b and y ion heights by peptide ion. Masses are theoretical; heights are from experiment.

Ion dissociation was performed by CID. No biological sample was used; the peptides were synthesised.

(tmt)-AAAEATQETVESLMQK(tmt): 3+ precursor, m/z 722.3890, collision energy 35
1001.510 1000 [b8]
964.534 2000 [y6]
835.491 3000 [y5]
748.459 2000 [y4]
643.361 3000 [b5]
635.375 10000 [y3]
504.334 7998 [y2]
376.276 7002 [y1]

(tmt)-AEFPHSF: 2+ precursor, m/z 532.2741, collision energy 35
811.430 1500 [b5]
674.371 1801 [b4]
634.298 400 [y5]
577.318 4600 [b3]
487.230 1801 [y4]
449.735 10000 [b6(2+)]
430.250 1400 [b2]
406.219 8398 [b5(2+)]
390.177 500 [y3]
253.118 700 [y2]
166.086 100 [y1]

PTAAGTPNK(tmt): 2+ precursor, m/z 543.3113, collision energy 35
887.515 500 [y7]
816.478 600 [y6]
745.441 2100 [y5]
688.419 900 [y4]
596.304 100 [b7]
587.371 10000 [y3]
499.251 2600 [b6]
494.785 400 [y8(2+)]
490.319 500 [y2]
444.261 600 [y7(2+)]
398.203 300 [b5]
376.276 500 [y1]
341.182 600 [b4]
270.145 400 [b3]
199.108 200 [b2]